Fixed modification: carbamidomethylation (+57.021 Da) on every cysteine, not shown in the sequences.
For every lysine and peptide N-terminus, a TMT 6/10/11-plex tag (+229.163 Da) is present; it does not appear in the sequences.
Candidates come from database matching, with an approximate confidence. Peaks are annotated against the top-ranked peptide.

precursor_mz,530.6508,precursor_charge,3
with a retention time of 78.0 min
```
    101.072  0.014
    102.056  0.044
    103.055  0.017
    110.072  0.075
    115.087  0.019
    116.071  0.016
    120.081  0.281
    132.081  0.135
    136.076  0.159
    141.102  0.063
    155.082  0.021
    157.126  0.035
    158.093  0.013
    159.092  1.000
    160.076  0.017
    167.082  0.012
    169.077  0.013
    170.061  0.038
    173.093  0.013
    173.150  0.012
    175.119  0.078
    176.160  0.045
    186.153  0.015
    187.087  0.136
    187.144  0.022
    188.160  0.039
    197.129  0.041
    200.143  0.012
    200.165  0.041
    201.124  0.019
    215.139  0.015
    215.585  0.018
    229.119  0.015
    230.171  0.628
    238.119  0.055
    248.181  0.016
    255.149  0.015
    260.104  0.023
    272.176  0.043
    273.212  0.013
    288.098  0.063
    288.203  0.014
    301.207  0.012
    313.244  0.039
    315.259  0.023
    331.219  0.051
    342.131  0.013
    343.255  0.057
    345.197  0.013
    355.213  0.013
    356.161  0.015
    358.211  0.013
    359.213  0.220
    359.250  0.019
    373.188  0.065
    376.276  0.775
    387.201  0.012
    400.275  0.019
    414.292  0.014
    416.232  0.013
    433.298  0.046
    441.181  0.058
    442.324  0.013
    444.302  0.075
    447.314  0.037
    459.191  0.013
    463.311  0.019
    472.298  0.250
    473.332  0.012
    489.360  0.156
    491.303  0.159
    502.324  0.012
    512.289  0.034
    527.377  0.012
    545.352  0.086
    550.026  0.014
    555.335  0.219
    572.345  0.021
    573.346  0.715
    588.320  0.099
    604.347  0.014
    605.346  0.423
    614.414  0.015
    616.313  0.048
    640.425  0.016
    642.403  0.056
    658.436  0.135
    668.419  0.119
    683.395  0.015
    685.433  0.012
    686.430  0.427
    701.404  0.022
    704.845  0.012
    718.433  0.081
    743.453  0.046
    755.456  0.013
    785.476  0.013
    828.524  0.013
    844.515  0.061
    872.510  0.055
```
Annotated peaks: y1 +K 376.276, y2 +D 491.303, y3 +N 605.346, y4 +I 718.433, b1 +E 359.213, b2 +L 472.298, b3 +T 573.346, b4 +L 686.430, b5 +W 872.510, y1-NH3 359.250, y3-NH3 588.320, y4-NH3 701.404, b3-H2O 555.335, b4-H2O 668.419, a1 331.219, a2 444.302, a3 545.352, a4 658.436, a5 844.515, int LT-CO 187.144, int LT-H2O 197.129, int LT 215.139, immonium E 102.056, immonium W 159.092, tag ion 230.171
Interpretation: ELTLWINDK (very high, 99%)
Mods: only the fixed ones
Formula: C68[13C]8H122N14[15N]2O20
Monoisotopic mass: 1588.9230 Da
Precursor error: +4.7 ppm
Share of listed intensity explained: 68%
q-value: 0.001
Order not shown by the fragments: none

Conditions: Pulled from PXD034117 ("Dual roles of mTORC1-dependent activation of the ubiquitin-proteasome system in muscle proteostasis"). The sample comes from Mus musculus. Recorded for this sample: material: skeletal muscle. The sample was digested using trypsin. Instrument | Q Exactive HF.